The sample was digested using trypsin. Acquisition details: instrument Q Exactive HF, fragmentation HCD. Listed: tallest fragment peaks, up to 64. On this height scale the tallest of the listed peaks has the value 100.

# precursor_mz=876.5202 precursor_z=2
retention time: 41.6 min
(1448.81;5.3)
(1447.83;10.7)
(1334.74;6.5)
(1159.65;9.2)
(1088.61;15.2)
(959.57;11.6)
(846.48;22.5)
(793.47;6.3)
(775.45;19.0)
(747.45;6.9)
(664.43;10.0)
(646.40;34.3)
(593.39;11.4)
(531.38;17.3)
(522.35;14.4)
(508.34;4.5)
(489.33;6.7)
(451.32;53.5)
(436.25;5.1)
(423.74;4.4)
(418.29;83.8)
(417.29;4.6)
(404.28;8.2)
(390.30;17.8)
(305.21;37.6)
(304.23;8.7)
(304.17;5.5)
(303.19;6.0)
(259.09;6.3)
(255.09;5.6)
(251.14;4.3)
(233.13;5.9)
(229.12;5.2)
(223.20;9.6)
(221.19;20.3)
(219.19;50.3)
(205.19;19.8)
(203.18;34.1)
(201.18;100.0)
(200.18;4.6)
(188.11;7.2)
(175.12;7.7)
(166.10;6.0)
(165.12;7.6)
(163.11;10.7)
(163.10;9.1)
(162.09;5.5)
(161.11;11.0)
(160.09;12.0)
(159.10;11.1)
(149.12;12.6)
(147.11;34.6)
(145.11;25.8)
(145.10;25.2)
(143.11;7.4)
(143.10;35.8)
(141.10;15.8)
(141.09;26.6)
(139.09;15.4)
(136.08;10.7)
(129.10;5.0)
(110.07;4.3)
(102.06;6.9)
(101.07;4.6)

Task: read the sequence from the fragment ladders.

A precursor at m/z 876.5202 with charge 2+ means a neutral mass of 1751.026 Da.

y series, C-terminal end first, starting from the mass of water plus a proton (19.018):
y1 451.32: +432.30 = K(+304.21)
y2 522.35: +71.03 = A
y3 593.39: +71.04 = A
y5 793.47: +200.08 = a mass that would fit A + E
y(n) 1334.74: +541.27 = a stretch of undetermined residues
Delta (MH+ - last y): 417.29 = L/I with the terminal +304.21

b series (read from the N-terminus; start 1.007, a proton):
b1 418.29: +417.28 = L/I with the terminal +304.21
b2 531.38: +113.09 = L/I
b3 646.40: +115.02 = D
b4 775.45: +129.05 = E
b5 846.48: +71.03 = A
b6 959.57: +113.09 = L/I
b7 1088.61: +129.04 = E
b8 1159.65: +71.04 = A
Mass difference, last b ion to MH+ minus H2O: 574.37 = a stretch of undetermined residues

The peptide matched here is [iTRAQ8plex]-ILDEALEAAAK[iTRAQ8plex]; its mass is calculated as 1751.029 Da. The steps do not tell L from I, so the letters chosen there are not shown by the ladders.

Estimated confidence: 0.99
Matched peaks: y1 (451.32) | y2 (522.35) | y3 (593.39) | y5 (793.47) | y10 (1334.74) | b1 (418.29) | b2 (531.38) | b3 (646.40) | b4 (775.45) | b5 (846.48) | b6 (959.57) | b7 (1088.61) | b8 (1159.65) | a1 (390.30) | a4 (747.45) | Imm-E (102.06) | intact tag (305.21)